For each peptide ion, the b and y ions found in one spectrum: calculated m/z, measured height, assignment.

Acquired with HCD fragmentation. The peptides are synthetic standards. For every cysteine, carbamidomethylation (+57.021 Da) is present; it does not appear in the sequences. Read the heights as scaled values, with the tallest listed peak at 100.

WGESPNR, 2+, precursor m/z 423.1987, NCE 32
175.119 ... 19 y1
244.108 ... 7 b2
289.162 ... 4 y2
386.215 ... 35 y3
473.247 ... 62 y4
602.289 ... 31 y5
659.311 ... 100 y6

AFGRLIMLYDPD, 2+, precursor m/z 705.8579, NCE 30
231.098 ... 100 y2
346.124 ... 18 y3
395.226 ... 1 b7^2
432.235 ... 2 b4
545.319 ... 2 b5
658.404 ... 7 b6
789.444 ... 12 b7
902.528 ... 13 b8
1065.591 ... 14 b9
1180.618 ... 58 b10
1192.603 ... 1 y10

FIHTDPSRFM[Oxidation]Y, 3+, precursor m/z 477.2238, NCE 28
182.081 ... 100 y1
261.160 ... 8 b2
307.650 ... 33 b5^2
329.117 ... 5 y2
356.177 ... 3 b6^2
398.219 ... 32 b3
399.693 ... 2 b7^2
408.689 ... 30 y6^2
476.185 ... 3 y3
477.743 ... 32 b8^2
499.266 ... 5 b4
551.277 ... 70 b9^2
585.256 ... 9 y9^2
614.293 ... 59 b5
624.795 ... 71 b10^2
632.286 ... 13 y4
641.798 ... 7 y10^2
711.346 ... 1 b6
719.318 ... 16 y5
798.378 ... 1 b7
816.371 ... 20 y6
931.398 ... 2 y7
1032.446 ... 3 y8

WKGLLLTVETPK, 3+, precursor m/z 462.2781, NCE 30
147.113 ... 11 y1
158.094 ... 2 b2^2
244.166 ... 72 y2
287.166 ... 6 y5^2
299.689 ... 2 b5^2
315.182 ... 7 b2
337.690 ... 7 y6^2
345.213 ... 24 y3
372.203 ... 9 b3
474.256 ... 46 y4
485.287 ... 12 b4
573.324 ... 52 y5
598.371 ... 47 b5
674.372 ... 100 y6
711.455 ... 13 b6
787.456 ... 14 y7
812.503 ... 6 b7

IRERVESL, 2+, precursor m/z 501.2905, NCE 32
132.102 ... 6 y1
219.134 ... 9 y2
270.192 ... 1 b2
278.172 ... 3 b4^2
392.227 ... 15 b6^2
435.743 ... 6 b7^2
444.749 ... 100 y7^2
603.346 ... 2 y5
732.389 ... 9 y6